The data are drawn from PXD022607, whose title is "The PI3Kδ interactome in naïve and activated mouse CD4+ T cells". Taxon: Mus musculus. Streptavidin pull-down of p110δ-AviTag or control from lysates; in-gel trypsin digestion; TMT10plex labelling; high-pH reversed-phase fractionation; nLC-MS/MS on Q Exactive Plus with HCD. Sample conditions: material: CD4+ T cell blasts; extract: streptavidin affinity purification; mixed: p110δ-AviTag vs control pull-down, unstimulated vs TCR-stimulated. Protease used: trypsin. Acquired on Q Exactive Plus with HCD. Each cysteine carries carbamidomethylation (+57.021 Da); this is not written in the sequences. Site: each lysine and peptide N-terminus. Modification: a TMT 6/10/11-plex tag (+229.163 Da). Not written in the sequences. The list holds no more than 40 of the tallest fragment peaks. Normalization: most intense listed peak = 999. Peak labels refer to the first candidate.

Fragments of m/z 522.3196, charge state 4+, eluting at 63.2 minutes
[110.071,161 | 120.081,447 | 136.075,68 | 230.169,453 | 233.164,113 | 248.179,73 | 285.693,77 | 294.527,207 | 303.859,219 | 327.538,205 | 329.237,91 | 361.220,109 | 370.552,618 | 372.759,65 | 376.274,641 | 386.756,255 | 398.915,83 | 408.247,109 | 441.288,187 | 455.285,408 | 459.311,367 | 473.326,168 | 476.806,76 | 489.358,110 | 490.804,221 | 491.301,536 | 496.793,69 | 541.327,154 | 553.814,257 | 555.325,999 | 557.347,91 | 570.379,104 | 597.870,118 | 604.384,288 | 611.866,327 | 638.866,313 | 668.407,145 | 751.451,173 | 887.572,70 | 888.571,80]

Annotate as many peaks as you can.
376.274: y(1) +K, 491.301: y(2) +D, 604.384: y(3) +L, 751.451: y(4) +F, 386.756: b(3)²⁺ +GKQ, 455.285: b(4)²⁺ +H, 303.859: b(4)³⁺, 490.804: b(5)²⁺ +A, 327.538: b(5)³⁺, 555.325: b(6)²⁺ +E, 370.552: b(6)³⁺, 611.866: b(7)²⁺ +I, 408.247: b(7)³⁺, 668.407: b(8)²⁺ +L, 110.071: Imm-H, 120.081: Imm-F, 230.169: whole tag

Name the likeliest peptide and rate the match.
GKQHAEILFLDK (very high)